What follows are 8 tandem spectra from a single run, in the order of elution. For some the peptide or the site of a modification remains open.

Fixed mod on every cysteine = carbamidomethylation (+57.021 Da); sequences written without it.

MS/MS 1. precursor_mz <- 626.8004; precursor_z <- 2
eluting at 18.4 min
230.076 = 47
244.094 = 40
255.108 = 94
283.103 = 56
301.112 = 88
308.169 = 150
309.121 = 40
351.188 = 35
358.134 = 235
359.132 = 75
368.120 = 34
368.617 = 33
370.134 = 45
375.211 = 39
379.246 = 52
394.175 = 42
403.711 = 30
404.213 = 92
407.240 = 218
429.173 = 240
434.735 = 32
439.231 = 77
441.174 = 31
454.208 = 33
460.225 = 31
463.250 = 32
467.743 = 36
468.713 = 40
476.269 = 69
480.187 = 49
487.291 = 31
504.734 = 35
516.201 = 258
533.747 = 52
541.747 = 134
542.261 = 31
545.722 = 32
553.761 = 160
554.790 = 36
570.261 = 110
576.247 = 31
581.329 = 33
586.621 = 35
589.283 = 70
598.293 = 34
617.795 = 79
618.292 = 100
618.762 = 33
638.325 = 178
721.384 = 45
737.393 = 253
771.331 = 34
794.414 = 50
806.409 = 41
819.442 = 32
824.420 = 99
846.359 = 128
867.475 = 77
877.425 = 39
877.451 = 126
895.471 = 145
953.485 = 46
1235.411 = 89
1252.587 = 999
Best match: LGHVSSGVSAGGD(-18.01)AG (70%) / LGHVSSGVS(-18.01)AGGDAG (20%)
Source protein: Probable flagellum biosynthesis repressor protein FlbT (flbT, B8H5S2) | Precursor neutral mass: 1251.586 Da
What each peak is (first sequence): {"y3": 244.094, "y4-H2O": 283.103, "y4": 301.112, "b3": 308.169, "y5": 358.134, "a4": 379.246, "b9-H2O(2+)": 403.711, "b4": 407.240, "y6": 429.173, "b10-H2O(2+)": 439.231, "b11-H2O(2+)": 467.743, "b5-H2O": 476.269, "y7": 516.201, "y13(2+)": 541.747, "b13(2+)": 553.761, "y14(2+)": 570.261, "b14(2+)": 589.283, "precursor-H2O(2+)": 617.795, "precursor-NH3(2+)": 618.292, "b7": 638.325, "b8": 737.393, "b9-H2O": 806.409, "b9": 824.420, "y11": 846.359, "b10-H2O": 877.451, "b10": 895.471, "precursor": 1252.587}

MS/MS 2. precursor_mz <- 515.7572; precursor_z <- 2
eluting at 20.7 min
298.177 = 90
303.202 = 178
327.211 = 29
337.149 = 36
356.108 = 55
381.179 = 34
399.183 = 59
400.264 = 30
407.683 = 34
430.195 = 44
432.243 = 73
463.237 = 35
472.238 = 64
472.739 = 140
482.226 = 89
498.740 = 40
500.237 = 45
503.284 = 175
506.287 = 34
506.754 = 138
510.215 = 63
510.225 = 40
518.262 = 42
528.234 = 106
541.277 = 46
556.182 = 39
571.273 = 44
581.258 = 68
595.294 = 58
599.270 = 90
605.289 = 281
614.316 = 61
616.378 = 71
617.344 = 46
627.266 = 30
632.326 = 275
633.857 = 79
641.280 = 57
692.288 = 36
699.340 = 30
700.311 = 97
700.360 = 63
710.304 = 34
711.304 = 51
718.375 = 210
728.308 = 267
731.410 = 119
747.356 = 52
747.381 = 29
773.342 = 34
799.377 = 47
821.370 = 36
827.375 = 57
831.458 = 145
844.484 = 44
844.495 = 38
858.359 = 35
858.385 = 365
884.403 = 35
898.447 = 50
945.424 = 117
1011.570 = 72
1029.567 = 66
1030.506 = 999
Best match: SIT(-18.01)DEAEVGK (65%) / S(-18.01)ITDEAEVGK (20%)
Source protein: Polyribonucleotide nucleotidyltransferase (pnp, B8GWZ0) | Precursor neutral mass: 1029.500 Da
What each peak is (first sequence): {"y3": 303.202, "b4-H2O": 381.179, "b4": 399.183, "y4": 432.243, "y9-H2O(2+)": 463.237, "y9(2+)": 472.238, "a5": 500.237, "y5": 503.284, "precursor-H2O(2+)": 506.754, "b5-H2O": 510.215, "b5": 528.234, "a6": 571.273, "b6-H2O": 581.258, "b6": 599.270, "y6-H2O": 614.316, "y6": 632.326, "a7": 700.311, "b7-H2O": 710.304, "b7": 728.308, "y7": 747.356, "b8": 827.375, "b9": 884.403, "precursor": 1030.506}

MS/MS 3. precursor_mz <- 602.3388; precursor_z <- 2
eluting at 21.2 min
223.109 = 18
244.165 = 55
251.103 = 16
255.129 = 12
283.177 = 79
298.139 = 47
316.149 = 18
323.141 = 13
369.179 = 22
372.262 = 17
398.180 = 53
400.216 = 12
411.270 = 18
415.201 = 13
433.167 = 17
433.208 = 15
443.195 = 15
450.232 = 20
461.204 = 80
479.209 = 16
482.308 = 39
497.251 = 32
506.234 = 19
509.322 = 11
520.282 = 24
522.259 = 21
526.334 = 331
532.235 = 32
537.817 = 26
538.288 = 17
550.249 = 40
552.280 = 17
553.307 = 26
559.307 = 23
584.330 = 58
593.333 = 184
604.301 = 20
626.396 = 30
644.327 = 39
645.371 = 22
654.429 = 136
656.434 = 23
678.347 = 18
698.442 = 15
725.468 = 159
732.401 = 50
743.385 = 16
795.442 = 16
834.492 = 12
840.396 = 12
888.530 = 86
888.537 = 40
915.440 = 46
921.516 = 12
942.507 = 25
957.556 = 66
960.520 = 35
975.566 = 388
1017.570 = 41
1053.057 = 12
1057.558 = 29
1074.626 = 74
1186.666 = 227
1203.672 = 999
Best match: EVSYAKPGKPK (99%)
Theoretical neutral mass: 1202.6659 Da | Source protein: Xaa-pro dipeptidyl-peptidase (CCNA_02237, A0A0H3CBJ5) | Precursor neutral mass: 1202.663 Da
What each peak is: {"internal SY-CO": 223.109, "y2": 244.165, "internal SY": 251.103, "internal KPG": 283.177, "b3-H2O": 298.139, "b3": 316.149, "y3": 372.262, "y4-H2O": 411.270, "internal SYAK": 450.232, "b4-H2O": 461.204, "b4": 479.209, "b10-H2O(2+)": 520.282, "a5": 522.259, "y5": 526.334, "b5-H2O": 532.235, "y10(2+)": 537.817, "b5": 550.249, "precursor-H2O(2+)": 593.333, "y6": 654.429, "b6": 678.347, "y7": 725.468, "y8": 888.530, "b9-H2O": 942.507, "y9-H2O": 957.556, "b9": 960.520, "y9": 975.566, "b10": 1057.558, "y10": 1074.626, "precursor": 1203.672}

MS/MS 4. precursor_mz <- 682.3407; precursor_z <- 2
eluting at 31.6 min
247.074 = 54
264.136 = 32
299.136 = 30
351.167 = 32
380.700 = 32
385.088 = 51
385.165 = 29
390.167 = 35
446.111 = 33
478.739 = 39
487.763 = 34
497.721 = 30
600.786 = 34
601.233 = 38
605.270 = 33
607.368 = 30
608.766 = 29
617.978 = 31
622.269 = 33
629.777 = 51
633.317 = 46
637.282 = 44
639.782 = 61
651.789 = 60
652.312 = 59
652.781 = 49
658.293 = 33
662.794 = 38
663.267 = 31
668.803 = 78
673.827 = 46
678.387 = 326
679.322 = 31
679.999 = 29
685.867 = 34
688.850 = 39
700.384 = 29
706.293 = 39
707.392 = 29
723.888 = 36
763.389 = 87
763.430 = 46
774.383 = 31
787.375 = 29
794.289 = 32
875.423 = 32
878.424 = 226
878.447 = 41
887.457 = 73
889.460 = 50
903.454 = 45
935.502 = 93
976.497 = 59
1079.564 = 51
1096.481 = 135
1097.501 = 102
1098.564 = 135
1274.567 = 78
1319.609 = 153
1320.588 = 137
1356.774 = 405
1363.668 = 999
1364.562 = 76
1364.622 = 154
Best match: HQYGN(+0.98)GVAIFTR (45%)
Precursor neutral mass: 1362.667 Da
What each peak is: {"b5": 601.233, "y5": 607.368, "precursor-NH3(2+)": 673.827, "y9": 935.502, "y10": 1098.564, "precursor": 1363.668}

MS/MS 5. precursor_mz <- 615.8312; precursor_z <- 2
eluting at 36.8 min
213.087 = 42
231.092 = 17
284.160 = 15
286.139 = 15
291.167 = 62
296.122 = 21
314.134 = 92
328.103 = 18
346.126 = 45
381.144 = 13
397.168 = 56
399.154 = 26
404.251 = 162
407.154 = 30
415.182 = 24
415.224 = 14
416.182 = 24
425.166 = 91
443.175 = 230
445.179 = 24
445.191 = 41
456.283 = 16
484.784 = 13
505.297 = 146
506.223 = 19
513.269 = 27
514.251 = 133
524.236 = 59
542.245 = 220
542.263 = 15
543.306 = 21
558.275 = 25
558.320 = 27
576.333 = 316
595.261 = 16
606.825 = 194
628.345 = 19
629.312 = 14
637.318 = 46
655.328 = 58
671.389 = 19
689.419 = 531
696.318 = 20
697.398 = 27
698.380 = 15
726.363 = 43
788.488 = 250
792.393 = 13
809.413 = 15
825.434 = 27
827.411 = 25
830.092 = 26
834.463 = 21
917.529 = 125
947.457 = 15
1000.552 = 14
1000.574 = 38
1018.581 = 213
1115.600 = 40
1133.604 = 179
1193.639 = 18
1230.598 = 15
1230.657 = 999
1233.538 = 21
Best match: PDTEVIATLGSK (99%)
Theoretical neutral mass: 1229.6503 Da | Source protein: Aminotransferase (CCNA_01446, A0A0H3C7C8) | Precursor neutral mass: 1229.648 Da
What each peak is: {"b2": 213.087, "a3": 286.139, "y3": 291.167, "b3-H2O": 296.122, "b3": 314.134, "internal DTE": 346.126, "y4": 404.251, "a4": 415.182, "b4-H2O": 425.166, "b4": 443.175, "internal DTEV": 445.191, "y5": 505.297, "a5": 514.251, "b5-H2O": 524.236, "b5": 542.245, "y6-H2O": 558.320, "y6": 576.333, "precursor-H2O(2+)": 606.825, "b6-H2O": 637.318, "b6": 655.328, "y7": 689.419, "b7": 726.363, "y8": 788.488, "b8": 827.411, "y9": 917.529, "y10-H2O": 1000.574, "y10": 1018.581, "y11-H2O": 1115.600, "y11": 1133.604, "precursor": 1230.657}

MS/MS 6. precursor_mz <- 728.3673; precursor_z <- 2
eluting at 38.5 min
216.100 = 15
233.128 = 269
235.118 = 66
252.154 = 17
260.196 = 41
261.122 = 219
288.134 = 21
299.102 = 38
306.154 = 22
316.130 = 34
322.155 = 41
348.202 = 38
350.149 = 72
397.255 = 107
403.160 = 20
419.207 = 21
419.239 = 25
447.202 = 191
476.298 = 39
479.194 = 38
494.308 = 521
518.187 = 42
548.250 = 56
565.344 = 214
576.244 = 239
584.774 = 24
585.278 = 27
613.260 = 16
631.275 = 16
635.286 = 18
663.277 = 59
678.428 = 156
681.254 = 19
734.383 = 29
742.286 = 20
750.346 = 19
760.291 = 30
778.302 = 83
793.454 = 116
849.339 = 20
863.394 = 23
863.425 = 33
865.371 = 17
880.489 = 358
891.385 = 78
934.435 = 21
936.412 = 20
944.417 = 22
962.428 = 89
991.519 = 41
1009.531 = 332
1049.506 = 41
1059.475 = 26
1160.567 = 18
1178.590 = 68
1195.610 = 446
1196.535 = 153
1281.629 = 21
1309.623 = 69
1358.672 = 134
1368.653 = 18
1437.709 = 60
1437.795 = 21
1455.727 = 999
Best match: PYWESDIAPHLK (99%)
Theoretical neutral mass: 1454.7194 Da | Source protein: 2,3-bisphosphoglycerate-dependent phosphoglycerate mutase (gpmA, B8GYN6) | Precursor neutral mass: 1454.720 Da
What each peak is: {"a2": 233.128, "internal PH": 235.118, "y2": 260.196, "b2": 261.122, "internal WE-CO": 288.134, "internal APH": 306.154, "internal WE": 316.130, "internal YW-CO": 322.155, "internal PHL": 348.202, "internal YW": 350.149, "y3": 397.255, "internal WES": 403.160, "a3": 419.207, "internal IAPH": 419.239, "b3": 447.202, "y4-H2O": 476.298, "internal YWE": 479.194, "y4": 494.308, "internal WESD": 518.187, "a4": 548.250, "y5": 565.344, "b4": 576.244, "a5": 635.286, "b5": 663.277, "y6": 678.428, "b6-H2O": 760.291, "b6": 778.302, "y7": 793.454, "a7": 863.394, "y8": 880.489, "b7": 891.385, "b8-H2O": 944.417, "b8": 962.428, "y9-H2O": 991.519, "y9": 1009.531, "b9": 1059.475, "y10-NH3": 1178.590, "y10": 1195.610, "b10": 1196.535, "a11": 1281.629, "b11": 1309.623, "y11": 1358.672, "precursor": 1455.727}

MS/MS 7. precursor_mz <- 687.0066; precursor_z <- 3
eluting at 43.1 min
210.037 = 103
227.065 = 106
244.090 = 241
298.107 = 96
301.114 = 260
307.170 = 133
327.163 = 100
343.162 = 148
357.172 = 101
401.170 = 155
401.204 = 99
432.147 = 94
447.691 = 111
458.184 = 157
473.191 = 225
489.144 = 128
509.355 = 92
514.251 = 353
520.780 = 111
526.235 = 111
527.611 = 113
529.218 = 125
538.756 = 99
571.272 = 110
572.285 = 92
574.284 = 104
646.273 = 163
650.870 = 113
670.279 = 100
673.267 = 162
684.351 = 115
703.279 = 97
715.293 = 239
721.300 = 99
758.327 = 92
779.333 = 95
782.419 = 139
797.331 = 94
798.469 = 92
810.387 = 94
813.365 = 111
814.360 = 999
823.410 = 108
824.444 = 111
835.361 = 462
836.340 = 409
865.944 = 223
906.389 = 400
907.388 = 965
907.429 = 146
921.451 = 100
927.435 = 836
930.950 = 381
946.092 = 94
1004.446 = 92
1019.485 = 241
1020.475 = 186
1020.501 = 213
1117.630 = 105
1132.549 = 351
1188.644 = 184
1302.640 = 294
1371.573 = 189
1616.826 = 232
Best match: DQGIDGEVLLIADGNGDFT(-18.01)K (45%) / DQGIDGEVLLIADGNGD(-18.01)FTK (20%) / DQGIDGEVLLIAD(-18.01)GNGDFTK (20%)
Source protein: Glutathione-dependent peroxiredoxin (CCNA_03505, A0A0H3CD91) | Precursor neutral mass: 2057.998 Da
What each peak is (first sequence): {"b2-NH3": 227.065, "b2": 244.090, "b3": 301.114, "internal GIDG": 343.162, "b5": 529.218, "y6-NH3": 646.273, "b7": 715.293, "b8-NH3": 797.331, "b8": 814.360, "y16(2+)": 823.410, "y8": 835.361, "y9": 906.389, "b9": 927.435, "y10": 1019.485, "y11": 1132.549}

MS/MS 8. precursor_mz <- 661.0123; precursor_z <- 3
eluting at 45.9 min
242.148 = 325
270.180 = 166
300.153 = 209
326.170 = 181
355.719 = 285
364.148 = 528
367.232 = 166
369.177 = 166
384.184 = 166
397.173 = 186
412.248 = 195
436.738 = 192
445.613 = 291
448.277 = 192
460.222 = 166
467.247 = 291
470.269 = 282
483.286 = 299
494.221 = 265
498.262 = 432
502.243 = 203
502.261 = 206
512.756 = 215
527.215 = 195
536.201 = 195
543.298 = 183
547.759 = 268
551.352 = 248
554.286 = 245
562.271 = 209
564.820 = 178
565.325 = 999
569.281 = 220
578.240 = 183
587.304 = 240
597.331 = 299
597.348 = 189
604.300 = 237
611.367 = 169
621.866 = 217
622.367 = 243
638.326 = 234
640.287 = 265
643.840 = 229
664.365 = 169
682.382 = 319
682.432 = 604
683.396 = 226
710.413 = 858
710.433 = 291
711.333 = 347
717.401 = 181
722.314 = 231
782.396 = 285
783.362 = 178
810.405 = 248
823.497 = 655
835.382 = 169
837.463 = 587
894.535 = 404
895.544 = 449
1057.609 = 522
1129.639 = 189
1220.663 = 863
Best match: LVGAAAGGILAYALYEAVDGS (90%)
Theoretical neutral mass: 1980.0204 Da | Source protein: Killing protein CdzD (cdzD, A0A0H3J1I9) | Precursor neutral mass: 1980.015 Da
What each peak is: {"b3": 270.180, "b5": 412.248, "b6": 483.286, "b8": 597.331, "b9": 710.413, "b10": 823.497, "y8-H2O": 835.382, "b11": 894.535, "b11 iso1": 895.544, "b12": 1057.609}

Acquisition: The sample under study is from Caulobacter vibrioides NA1000. Recorded for this sample: strain: NA1000; material: whole cells. Protein cleavage by trypsin. Mass spectrometer used: timsTOF Pro.